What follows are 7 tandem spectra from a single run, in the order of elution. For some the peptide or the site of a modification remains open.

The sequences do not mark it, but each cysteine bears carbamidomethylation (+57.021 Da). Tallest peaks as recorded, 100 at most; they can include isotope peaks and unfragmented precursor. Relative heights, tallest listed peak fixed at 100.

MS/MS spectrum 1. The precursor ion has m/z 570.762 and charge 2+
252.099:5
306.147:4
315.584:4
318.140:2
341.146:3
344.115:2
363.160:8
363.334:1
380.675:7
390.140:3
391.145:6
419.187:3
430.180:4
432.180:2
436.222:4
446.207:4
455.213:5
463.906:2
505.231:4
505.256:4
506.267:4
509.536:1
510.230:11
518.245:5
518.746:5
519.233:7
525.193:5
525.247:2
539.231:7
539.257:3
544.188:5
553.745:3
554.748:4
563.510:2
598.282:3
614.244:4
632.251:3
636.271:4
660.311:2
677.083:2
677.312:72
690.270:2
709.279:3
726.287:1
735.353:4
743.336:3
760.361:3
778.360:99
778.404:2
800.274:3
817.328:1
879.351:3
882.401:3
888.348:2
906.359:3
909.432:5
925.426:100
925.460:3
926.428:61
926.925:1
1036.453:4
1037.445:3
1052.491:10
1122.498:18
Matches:
1) SQFTGDDTAAK (moderate, 70%)
Fragment annotation: y9+ = 925.43; y8+ = 778.36; y7+ = 677.31; y9+ iso1 = 926.43; b3+ = 363.16; y8-H2O++ = 380.68; y10-H2O++ iso1 = 518.75; y10-H2O++ = 518.25; y5+ = 505.26; b6+ = 636.27; b4-H2O+ = 446.21; internal FTG = 306.15; y10-NH3+ = 1036.45; b9-NH3+ = 906.36; y8-H2O+ = 760.36

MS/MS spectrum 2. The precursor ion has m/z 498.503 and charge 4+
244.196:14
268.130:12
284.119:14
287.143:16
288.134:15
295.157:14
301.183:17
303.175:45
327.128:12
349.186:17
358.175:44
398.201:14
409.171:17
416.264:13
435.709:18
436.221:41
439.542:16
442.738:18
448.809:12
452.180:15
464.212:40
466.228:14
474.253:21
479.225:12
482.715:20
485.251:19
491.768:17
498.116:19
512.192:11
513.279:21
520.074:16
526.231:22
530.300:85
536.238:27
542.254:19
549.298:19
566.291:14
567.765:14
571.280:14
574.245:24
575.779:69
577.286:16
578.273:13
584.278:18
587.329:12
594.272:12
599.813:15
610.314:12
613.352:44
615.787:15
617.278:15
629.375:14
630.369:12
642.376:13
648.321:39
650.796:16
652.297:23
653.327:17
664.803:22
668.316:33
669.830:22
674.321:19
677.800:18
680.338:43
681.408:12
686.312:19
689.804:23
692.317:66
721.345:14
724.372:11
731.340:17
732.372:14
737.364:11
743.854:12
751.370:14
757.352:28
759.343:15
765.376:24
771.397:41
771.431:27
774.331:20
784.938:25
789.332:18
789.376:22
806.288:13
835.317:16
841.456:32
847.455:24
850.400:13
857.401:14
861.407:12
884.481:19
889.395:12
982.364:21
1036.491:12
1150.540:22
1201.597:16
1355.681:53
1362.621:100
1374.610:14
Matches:
1) KGDYLDTNKN[Deamidated]PDVNLGAR (weak, 45%)
2) KGDYLDTN[Deamidated]KNPDVNLGAR (weak, 45%)
Fragment annotation under the best match: b12+ = 1362.62; y5+ = 530.30; b10++ = 575.78; b6+ = 692.32; y3+ = 303.18; internal NKN[Deamidated] = 358.18; a4+ = 436.22; b4+ = 464.21; y8+ = 841.46; b10+ = 1150.54; y5-NH3+ = 513.28; b6-H2O+ = 674.32; b13++ = 731.34; b11-NH3++ = 615.79; y11++ = 599.81; b3-NH3+ = 284.12; y6+ = 629.38; y4+ = 416.26; b8-H2O+ = 889.40

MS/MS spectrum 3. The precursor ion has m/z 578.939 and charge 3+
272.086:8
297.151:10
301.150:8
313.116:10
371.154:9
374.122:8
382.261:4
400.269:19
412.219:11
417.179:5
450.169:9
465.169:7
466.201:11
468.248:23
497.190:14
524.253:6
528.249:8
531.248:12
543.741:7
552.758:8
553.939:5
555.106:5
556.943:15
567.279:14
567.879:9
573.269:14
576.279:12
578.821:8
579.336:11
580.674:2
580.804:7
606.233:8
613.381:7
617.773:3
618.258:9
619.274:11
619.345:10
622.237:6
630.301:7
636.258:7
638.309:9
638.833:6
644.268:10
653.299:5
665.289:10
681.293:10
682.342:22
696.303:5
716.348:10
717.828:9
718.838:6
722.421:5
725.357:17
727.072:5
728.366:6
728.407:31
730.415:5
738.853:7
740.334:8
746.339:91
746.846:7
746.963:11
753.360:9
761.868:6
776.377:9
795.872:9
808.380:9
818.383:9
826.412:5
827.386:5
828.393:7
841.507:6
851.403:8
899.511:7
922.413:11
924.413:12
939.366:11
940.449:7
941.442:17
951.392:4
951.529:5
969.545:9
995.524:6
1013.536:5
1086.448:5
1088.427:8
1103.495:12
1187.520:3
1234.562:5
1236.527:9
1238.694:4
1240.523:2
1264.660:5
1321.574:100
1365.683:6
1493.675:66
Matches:
1) SGVGISMYNDKN[Deamidated]GYTK (strong, 90%)
2) SGVGISMYN[Deamidated]DKNGYTK (very weak, 10%)
Fragment annotation under the best match: y11+ = 1321.57; y13++ = 746.34; y4+ = 468.25; prec-NH3+++ = 573.27; y9+ = 1103.50; y8-H2O+ = 922.41; y14++ = 795.87; y7-H2O+ = 808.38; y12++ = 717.83; b4+ = 301.15; y9-NH3++ = 543.74; y13++ iso1 = 746.85; y8+ = 940.45; y10+ = 1234.56; y10++ = 617.77

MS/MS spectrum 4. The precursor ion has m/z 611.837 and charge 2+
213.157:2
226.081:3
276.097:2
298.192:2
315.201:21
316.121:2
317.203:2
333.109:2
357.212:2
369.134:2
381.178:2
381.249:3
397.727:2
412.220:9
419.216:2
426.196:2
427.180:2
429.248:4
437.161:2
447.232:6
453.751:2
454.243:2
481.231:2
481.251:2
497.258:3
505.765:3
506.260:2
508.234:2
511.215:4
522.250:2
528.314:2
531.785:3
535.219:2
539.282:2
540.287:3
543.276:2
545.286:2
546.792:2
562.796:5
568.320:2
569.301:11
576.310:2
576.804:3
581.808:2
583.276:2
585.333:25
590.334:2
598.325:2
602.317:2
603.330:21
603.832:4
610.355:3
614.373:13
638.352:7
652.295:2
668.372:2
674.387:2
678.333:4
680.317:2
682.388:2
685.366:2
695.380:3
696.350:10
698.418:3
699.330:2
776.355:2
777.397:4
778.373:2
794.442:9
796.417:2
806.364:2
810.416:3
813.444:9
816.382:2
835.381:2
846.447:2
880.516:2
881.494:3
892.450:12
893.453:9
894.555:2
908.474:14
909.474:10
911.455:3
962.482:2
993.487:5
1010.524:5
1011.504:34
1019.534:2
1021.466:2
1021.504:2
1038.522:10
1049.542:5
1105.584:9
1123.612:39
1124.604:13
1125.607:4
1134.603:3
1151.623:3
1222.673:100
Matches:
1) VLT[Dehydrated]NDLGVNPAK (moderate, 80%)
Fragment annotation: prec+ = 1222.67; y11+ = 1123.61; y6+ = 585.33; y3+ = 315.20; prec-NH3++ = 603.33; b9+ = 908.47; b9+ iso1 = 909.47; y8+ = 813.44; y4-NH3+ = 412.22; b8+ = 794.44; y11-H2O+ = 1105.58; b6+ = 638.35; y10-NH3+ = 993.49; y10+ = 1010.52; y4+ = 429.25; prec-NH3++ iso1 = 603.83; b8-NH3+ = 777.40; b7-NH3+ = 678.33; y10++ = 505.77; y10-NH3++ = 497.26; a6+ = 610.36; b7+ = 695.38; y7+ = 698.42; b5-NH3+ = 508.23; b2+ = 213.16; internal LT[Dehydrated]ND = 426.20; y5+ = 528.31; y8-NH3+ = 796.42

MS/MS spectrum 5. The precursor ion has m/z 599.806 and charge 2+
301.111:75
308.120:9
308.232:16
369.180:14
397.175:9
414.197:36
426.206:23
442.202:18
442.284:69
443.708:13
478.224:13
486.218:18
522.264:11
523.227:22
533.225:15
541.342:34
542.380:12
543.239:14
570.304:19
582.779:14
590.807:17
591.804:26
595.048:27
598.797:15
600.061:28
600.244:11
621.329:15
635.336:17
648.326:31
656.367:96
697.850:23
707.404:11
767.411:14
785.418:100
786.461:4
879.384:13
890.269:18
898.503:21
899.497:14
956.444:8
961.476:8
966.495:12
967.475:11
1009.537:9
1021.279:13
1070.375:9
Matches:
1) N[Deamidated]GQIEDVPIGR (strong, 95%)
Fragment annotation: y7+ = 785.42; y6+ = 656.37; b3+ = 301.11; y4+ = 442.28; b4+ = 414.20; y5+ = 541.34; y8+ = 898.50; internal QIED = 486.22; prec-H2O++ = 590.81; b5+ = 543.24; y7-H2O+ = 767.41; b9+ = 967.48; y9-NH3+ = 1009.54; b4-NH3+ = 397.18

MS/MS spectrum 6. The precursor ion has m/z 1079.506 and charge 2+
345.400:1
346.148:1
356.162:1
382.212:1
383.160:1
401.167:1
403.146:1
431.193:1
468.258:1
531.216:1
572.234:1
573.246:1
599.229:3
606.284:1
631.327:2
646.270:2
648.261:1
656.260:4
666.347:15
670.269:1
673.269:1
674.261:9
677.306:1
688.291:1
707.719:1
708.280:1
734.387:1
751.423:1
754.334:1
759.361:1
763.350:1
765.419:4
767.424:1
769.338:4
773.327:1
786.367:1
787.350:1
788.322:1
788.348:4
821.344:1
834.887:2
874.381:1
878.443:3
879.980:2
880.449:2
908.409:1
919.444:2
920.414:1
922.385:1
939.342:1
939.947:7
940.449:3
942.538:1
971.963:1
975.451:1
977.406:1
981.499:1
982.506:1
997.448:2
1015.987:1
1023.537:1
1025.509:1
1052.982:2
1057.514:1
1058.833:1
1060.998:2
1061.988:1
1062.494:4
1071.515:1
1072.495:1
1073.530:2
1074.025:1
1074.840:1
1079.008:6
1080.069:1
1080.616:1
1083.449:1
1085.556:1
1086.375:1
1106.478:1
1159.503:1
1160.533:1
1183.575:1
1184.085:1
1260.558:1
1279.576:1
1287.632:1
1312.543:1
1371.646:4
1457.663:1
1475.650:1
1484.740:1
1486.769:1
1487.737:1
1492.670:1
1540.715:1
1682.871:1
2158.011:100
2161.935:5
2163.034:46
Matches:
1) TDADGN[Deamidated]VISTTTTDVPTSFSK (strong, 85%)
Fragment annotation: prec+ = 2158.01; y6+ = 666.35; b7+ = 674.26; y13+ = 1371.65; b7-H2O+ = 656.26; y7+ = 765.42; b8-H2O+ = 769.34; y17++ = 878.44; a7+ = 646.27; y8+ = 880.45; b8+ = 787.35; b13-H2O+ = 1260.56; y11+ = 1183.58; y9+ = 981.50; y9+ iso1 = 982.51; b4+ = 403.15; b12-H2O+ = 1159.50; y14+ = 1484.74; b15+ = 1492.67; b9+ = 874.38; b15-NH3+ = 1475.65

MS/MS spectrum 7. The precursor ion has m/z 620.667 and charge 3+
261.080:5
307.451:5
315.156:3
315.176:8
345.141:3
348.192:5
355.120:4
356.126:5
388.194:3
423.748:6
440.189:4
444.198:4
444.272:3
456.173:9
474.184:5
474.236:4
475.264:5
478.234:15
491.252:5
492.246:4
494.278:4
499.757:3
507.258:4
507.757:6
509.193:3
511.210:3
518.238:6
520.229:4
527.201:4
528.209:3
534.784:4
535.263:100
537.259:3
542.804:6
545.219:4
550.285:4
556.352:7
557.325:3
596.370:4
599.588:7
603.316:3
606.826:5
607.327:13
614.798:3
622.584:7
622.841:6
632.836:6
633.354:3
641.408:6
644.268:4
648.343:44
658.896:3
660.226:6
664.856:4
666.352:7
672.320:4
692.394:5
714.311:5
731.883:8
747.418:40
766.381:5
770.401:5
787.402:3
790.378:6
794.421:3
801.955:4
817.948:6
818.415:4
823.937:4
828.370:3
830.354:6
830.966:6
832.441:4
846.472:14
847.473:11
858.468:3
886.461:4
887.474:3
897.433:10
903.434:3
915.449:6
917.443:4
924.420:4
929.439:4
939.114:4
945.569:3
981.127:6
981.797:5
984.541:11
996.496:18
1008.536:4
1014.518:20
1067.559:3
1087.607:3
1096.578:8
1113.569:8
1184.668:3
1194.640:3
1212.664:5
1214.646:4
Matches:
1) EAGDTALKEVVVIGYGT[Dehydrated]R (strong, 85%)
Fragment annotation: y5+ = 535.26; y6+ = 648.34; y7+ = 747.42; b10+ = 1014.52; b10-H2O+ = 996.50; y4+ = 478.23; y8+ = 846.47; y8+ iso1 = 847.47; b9-H2O+ = 897.43; b5-H2O+ = 456.17; b11+ = 1113.57; y3+ = 315.18; y5-NH3+ = 518.24; b9+ = 915.45; y8++ = 423.75; b10++ = 507.76; b5+ = 474.18; b12++ = 606.83; b12+ = 1212.66; b4-H2O+ = 355.12; b6+ = 545.22; b6-H2O+ = 527.20; y15++ = 801.96; internal AGDT = 345.14; b12-H2O+ = 1194.64; y11-H2O+ = 1184.67; y9+ = 945.57

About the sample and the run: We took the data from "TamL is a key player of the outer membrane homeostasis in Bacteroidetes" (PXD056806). Species sampled: Flavobacterium johnsoniae. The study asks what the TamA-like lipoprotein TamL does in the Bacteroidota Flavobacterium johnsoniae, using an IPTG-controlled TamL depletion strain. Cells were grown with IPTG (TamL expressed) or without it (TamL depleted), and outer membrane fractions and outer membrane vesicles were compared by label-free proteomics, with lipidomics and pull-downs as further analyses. Sample conditions: medium: CYE medium. Cleavage enzyme: trypsin. Instrument: timsTOF Pro.